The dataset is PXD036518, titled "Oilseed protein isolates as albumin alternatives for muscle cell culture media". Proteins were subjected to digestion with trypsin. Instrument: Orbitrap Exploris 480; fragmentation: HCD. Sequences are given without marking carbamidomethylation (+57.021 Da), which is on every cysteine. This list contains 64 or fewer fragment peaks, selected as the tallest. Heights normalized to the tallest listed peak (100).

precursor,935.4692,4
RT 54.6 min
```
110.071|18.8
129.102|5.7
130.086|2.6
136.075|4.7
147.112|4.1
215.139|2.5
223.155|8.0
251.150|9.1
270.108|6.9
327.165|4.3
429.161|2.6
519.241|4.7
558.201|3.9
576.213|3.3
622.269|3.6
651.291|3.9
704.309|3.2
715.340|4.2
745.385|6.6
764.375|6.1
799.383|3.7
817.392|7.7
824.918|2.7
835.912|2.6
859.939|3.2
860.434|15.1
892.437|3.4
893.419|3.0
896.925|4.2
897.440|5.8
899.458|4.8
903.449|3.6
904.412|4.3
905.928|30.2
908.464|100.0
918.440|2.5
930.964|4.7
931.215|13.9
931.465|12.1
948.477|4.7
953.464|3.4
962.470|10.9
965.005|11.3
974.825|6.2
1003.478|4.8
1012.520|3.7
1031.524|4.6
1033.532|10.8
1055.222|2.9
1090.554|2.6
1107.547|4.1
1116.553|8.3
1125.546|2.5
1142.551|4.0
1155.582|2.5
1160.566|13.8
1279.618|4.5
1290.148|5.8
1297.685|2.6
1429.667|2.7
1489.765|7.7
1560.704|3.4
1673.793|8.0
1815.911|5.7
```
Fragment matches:
* 147.112 = y1
* 519.241 = y4
* 904.412 = y7
* 1003.478 = y8
* 1116.553 = y9
* 1279.618 = y10
* 1489.765 = y12
* 745.385 = y12²⁺
* 859.939 = y15²⁺
* 1815.911 = y16
* 908.464 = y16²⁺
* 965.005 = y17²⁺
* 1033.532 = y18²⁺
* 1290.148 = y23²⁺
* 860.434 = y23³⁺
* 903.449 = y24³⁺
* 974.825 = y26³⁺
* 1012.520 = y27³⁺
* 1055.222 = y28³⁺
* 576.213 = b5
* 704.309 = b6
* 817.392 = b7
* 918.440 = b8
* 1031.524 = b9
* 1160.566 = b10
* 1429.667 = b13
* 715.340 = b13²⁺
* 1560.704 = b14
* 1673.793 = b15
* 905.928 = b16²⁺
* 962.470 = b17²⁺
* 1125.546 = b21²⁺
* 129.102 = y1-H2O
* 130.086 = y1-NH3
* 899.458 = y16-H2O²⁺
* 429.161 = b4-H2O
* 558.201 = b5-H2O
* 799.383 = b7-H2O
* 1142.551 = b10-H2O
* 896.925 = b16-H2O²⁺
* 953.464 = b17-H2O²⁺
* 930.964 = p-H2O⁴⁺
* 931.215 = p-NH3⁴⁺
* 215.139 = internal IT
* 223.155 = internal IH-CO
* 251.150 = internal IH
* 270.108 = internal PGD
* 327.165 = internal PAGT
* 651.291 = internal PGDMIH
* 110.071 = immonium H
* 136.075 = immonium Y
* 931.465 = p-NH3⁴⁺ M+1
Rank 1: ESETEKITLEPGDMIHIPAGTPLYIVNRDENEK
Confidence in the match: firm, 99%
Mods: none; Chemical formula: C162H260N42O57S; Precursor error: +0.5 ppm; Share of listed intensity explained: 91%; Cleavages seen: 19 of 32; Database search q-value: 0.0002; Order not fixed by the main ion series: E1-E5, P11-D13, A19-T21, P22-L23, N27-D29, E30-E32